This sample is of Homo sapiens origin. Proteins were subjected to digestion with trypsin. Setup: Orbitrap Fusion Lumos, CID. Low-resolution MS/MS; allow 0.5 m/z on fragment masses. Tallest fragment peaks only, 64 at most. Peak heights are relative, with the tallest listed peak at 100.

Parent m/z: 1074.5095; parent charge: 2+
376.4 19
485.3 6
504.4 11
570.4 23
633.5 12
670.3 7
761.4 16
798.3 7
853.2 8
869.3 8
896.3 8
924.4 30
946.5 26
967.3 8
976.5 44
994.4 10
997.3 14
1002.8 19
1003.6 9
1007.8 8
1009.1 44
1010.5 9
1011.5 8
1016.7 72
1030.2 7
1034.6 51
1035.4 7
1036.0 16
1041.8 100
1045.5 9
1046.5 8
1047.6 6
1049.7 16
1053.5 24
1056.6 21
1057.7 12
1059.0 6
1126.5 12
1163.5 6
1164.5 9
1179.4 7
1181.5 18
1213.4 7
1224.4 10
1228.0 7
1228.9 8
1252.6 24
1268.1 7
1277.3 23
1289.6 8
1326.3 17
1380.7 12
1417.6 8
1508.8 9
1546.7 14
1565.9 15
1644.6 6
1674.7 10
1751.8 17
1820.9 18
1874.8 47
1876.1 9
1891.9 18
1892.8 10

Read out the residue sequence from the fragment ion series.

The uncharged mass of the precursor at m/z 1074.5095 (2+) is 2147.004 Da.

Here is the y series, read from the C-terminus and starting from water plus a proton (19.018):
y1 376.4: +357.4 = K(+229.16)
y2 504.4: +128.0 = Q
y3 633.5: +129.1 = E
y4 761.4: +127.9 = Q
y5 924.4: +163.0 = Y
y6 1053.5: +129.1 = E
y7 1181.5: +128.0 = Q
y8 1252.6: +71.1 = A
y9 1380.7: +128.1 = Q
y10 1508.8: +128.1 = Q
y11 1565.9: +57.1 = G
y12 1751.8: +185.9 = W
Interval from the last y ion to the full peptide (MH+): 396.2 = a gap (residues unknown)

Series: b; read from: N-terminus; start: a proton (1.007):
b(n) 896.3: +895.3 = a gap (residues unknown)
b(n) 967.3: +71.0 = A
b(n) 1224.4: +257.1 = a gap that may be A + W, or C(+57.02) + P, or E + Q, or R + T (this step gives no order)
b(n) 1644.6: +420.2 = a gap (residues unknown)
Delta mass, final b ion to full peptide (MH+ minus water): 485.4 = a gap that may be K(+229.16) + Q (this step gives no order)

So far the sequence reads [396.2]WGQQAQEYQEQK[TMT6plex], with masses in place of the unread parts.

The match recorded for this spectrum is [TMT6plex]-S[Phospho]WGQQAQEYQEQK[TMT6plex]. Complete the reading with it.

396.2 Da is [TMT6plex]-S[Phospho], whose residues add up to 396.161.
Whole peptide: calculated 2147.009 Da, measured 2147.004.

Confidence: secure
Fragment assignments:
y1	376.4
b2-H3PO4	485.3
y2	504.4
y3	633.5
b4-H3PO4	670.3
y4	761.4
b5-H3PO4	798.3
b6-H3PO4	869.3
b5	896.3
y5	924.4
b6	967.3
y6	1053.5
b8-H3PO4	1126.5
y7-H2O	1163.5
y7-NH3	1164.5
y7	1181.5
b8	1224.4
y8	1252.6
b9-H3PO4	1289.6
y9	1380.7
b10-H3PO4	1417.6
y10	1508.8
b11-H3PO4	1546.7
y11	1565.9
b11	1644.6
b12-H3PO4	1674.7
y12	1751.8